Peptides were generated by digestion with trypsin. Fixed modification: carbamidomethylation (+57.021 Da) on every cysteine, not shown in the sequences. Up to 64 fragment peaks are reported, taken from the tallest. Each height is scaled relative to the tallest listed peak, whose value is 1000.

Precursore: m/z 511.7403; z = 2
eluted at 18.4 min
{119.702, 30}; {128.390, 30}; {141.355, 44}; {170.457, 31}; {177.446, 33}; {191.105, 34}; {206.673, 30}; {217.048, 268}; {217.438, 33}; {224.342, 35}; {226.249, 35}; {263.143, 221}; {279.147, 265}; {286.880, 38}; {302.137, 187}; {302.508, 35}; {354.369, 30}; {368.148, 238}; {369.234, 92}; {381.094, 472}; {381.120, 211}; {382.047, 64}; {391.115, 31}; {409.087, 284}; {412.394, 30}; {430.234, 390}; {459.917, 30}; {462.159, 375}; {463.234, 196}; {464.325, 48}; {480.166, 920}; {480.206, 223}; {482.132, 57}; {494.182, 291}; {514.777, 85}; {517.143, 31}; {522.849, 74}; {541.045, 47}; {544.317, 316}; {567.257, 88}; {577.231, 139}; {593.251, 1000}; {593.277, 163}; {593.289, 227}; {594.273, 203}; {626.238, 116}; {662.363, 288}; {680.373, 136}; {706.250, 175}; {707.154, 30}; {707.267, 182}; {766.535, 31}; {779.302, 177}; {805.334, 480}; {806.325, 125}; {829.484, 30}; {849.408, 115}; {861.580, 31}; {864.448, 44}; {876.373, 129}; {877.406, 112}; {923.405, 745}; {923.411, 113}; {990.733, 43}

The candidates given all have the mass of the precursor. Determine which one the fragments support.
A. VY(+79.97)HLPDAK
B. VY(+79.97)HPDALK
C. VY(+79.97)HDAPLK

A, sequence VY(+79.97)HLPDAK.

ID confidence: 99%
Interpreted peaks: 593.25: b4, 480.17: b3, 923.41: y7, 805.33: b6, 430.23: y4, 462.16: b3-H2O, 494.18: int. Y(+79.97)HL, 662.36: y6-H2O, 463.23: int. HLPD, 680.37: y6, 876.37: b7